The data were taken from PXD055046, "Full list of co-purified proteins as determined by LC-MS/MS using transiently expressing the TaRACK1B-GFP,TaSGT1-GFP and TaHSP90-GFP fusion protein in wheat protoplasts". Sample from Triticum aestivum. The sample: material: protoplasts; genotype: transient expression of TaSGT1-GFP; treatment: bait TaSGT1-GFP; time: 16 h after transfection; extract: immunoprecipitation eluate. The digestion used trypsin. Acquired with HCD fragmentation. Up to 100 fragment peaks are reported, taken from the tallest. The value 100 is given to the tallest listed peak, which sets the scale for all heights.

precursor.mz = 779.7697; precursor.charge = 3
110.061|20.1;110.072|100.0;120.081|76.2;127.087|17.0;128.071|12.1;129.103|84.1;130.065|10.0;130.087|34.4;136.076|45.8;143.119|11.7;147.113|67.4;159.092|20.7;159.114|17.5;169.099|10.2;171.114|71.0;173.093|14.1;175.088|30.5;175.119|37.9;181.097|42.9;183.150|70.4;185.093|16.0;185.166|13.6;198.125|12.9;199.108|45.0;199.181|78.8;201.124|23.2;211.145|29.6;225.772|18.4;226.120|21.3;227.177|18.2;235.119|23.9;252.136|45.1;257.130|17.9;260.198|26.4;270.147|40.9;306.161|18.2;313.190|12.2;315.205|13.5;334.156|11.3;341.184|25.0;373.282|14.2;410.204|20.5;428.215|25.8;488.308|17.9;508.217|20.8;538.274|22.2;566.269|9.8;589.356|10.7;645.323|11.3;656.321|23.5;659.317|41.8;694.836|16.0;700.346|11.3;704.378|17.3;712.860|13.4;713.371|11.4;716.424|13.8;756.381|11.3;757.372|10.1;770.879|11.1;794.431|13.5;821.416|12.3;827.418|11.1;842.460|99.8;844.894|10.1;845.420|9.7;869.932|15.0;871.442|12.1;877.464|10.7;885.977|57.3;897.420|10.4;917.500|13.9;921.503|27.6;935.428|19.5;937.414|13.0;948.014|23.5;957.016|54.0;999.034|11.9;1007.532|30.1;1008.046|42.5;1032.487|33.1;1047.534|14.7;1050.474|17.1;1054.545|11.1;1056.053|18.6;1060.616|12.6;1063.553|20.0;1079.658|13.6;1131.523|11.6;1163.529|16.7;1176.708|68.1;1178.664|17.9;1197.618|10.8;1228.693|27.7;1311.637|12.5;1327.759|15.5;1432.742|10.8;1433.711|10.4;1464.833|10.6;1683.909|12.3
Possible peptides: {"LLPTAASPGESHPHLILDDILK": "45%", "LLPTAASPGESHPHLILDDLLK": "45%"}
Annotated peaks under the best match: 110.072 [imm(H)]; 129.103 [y_1-H2O]; 130.087 [y_1-NH3]; 147.113 [y_1]; 199.181 [a_2]; 227.177 [b_2]; 252.136 [internal-PTA-H2O]; 260.198 [y_2]; 270.147 [internal-PTA]; 341.184 [internal-PTAA]; 373.282 [y_3]; 428.215 [internal-PTAAS]; 488.308 [y_4]; 508.217 [internal-PGESH]; 704.378 [y_20³⁺]; 716.424 [y_6]; 842.460 [y_15²⁺]; 877.464 [y_16-NH3²⁺]; 885.977 [y_16²⁺]; 921.503 [y_17²⁺]; 948.014 [y_18-H2O²⁺]; 957.016 [y_18²⁺]; 999.034 [y_19-NH3²⁺]; 1007.532 [y_19²⁺]; 1056.053 [y_20²⁺]; 1079.658 [y_9]; 1176.708 [y_10]; 1683.909 [y_15]